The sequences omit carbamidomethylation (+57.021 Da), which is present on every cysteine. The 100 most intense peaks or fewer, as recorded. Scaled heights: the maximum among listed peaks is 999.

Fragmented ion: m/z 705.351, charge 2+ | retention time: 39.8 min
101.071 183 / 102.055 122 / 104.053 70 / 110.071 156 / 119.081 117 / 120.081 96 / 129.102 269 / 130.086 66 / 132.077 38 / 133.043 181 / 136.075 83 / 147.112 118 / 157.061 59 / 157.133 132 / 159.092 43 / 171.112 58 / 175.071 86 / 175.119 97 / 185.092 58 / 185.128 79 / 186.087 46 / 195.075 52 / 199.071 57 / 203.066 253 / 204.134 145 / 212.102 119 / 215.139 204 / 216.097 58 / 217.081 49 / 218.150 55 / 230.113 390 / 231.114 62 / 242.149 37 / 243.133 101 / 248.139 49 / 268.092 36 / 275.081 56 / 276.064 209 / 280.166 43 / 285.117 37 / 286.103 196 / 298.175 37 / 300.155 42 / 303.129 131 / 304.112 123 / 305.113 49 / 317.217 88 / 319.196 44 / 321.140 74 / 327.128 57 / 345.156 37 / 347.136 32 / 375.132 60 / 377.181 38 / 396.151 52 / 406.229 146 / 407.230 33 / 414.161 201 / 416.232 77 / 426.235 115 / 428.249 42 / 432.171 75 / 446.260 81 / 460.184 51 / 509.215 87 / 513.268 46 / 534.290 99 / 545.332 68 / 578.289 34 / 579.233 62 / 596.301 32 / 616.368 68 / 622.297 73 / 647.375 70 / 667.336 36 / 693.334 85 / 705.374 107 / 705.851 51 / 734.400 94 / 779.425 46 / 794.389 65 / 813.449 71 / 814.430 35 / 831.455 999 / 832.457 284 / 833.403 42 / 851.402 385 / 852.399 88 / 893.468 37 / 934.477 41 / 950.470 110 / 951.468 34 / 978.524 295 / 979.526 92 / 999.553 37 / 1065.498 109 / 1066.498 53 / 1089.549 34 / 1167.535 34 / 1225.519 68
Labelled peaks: 147.11 (y1), 218.15 (y2), 319.20 (y3), 406.23 (y4), 534.29 (y5), 647.38 (y6), 734.40 (y7), 831.46 (y8), 416.23 (y8++), 978.52 (y9), 203.07 (b2), 304.11 (b3), 432.17 (b4), 579.23 (b5), 129.10 (y1-H2O), 130.09 (y1-NH3), 813.45 (y8-H2O), 814.43 (y8-NH3), 1089.55 (y10-NH3), 286.10 (b3-H2O), 414.16 (b4-H2O), 175.07 (a2), 280.17 (int PSL-H2O), 298.18 (int PSL), 377.18 (int TQF), 426.24 (int PSLQ), 513.27 (int PSLQS), 101.07 (immonium Q), 120.08 (immonium F), 305.11 (b3 iso1), 407.23 (y4 iso1), 832.46 (y8 iso1), 979.53 (y9 iso1)
Likeliest peptide: SDTQFPSLQSTAK, probability 99%
Modified residues: none; Formula: C60H96N16O23; Calculated monoisotopic mass: 1408.6834 Da; Precursor neutral mass: 1408.687 Da

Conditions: Sample species: Homo sapiens. Fragmentation | HCD.